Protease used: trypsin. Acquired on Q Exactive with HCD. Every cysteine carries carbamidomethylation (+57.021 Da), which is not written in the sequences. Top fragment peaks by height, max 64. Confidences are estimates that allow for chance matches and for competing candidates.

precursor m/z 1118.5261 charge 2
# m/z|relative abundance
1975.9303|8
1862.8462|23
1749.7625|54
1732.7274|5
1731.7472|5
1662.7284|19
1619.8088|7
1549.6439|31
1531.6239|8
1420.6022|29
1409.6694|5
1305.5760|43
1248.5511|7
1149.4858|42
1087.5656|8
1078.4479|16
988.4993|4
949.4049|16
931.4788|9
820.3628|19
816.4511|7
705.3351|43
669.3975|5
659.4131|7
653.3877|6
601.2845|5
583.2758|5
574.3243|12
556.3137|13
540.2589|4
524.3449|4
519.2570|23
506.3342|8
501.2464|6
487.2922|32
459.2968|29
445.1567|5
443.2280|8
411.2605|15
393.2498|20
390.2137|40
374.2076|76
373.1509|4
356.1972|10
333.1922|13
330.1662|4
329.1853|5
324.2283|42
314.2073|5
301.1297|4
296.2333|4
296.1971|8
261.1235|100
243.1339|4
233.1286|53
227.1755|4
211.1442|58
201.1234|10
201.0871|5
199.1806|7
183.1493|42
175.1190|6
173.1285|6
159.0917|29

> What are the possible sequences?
{"YPIISLEDGVAEEDWEGWK": "99%"}

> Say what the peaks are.
- 159.0917: imm(W)
- 173.1285: int. IS-CO
- 183.1493: int. PI-CO
- 199.1806: int. II-CO
- 201.0871: int. AE
- 201.1234: int. IS
- 211.1442: int. PI
- 227.1755: int. II
- 233.1286: a2
- 243.1339: int. LE
- 261.1235: b2
- 296.1971: int. IIS-H2O
- 314.2073: int. IIS
- 324.2283: int. PII
- 330.1662: int. SLE
- 333.1922: y2
- 356.1972: b3-H2O
- 373.1509: int. WEG
- 374.2076: b3
- 390.2137: y3
- 411.2605: int. PIIS
- 445.1567: int. AEED
- 459.2968: a4
- 487.2922: b4
- 501.2464: y4-H2O
- 519.2570: y4
- 524.3449: int. PIISL
- 556.3137: b5-H2O
- 574.3243: b5
- 653.3877: int. PIISLE
- 669.3975: b6-H2O
- 705.3351: y5
- 816.4511: b7
- 820.3628: y6
- 931.4788: b8
- 949.4049: y7
- 988.4993: b9
- 1078.4479: y8
- 1087.5656: b10
- 1149.4858: y9
- 1248.5511: y10
- 1305.5760: y11
- 1420.6022: y12
- 1531.6239: y13-H2O
- 1549.6439: y13
- 1662.7284: y14
- 1731.7472: y15-H2O
- 1732.7274: y15-NH3
- 1749.7625: y15
- 1862.8462: y16
- 1975.9303: y17

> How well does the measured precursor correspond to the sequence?
Using the theoretical m/z of 1118.5259, one obtains an error of +0.2 ppm.

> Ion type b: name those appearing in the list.
b2, b3, b4, b5, b7, b8, b9 and b10.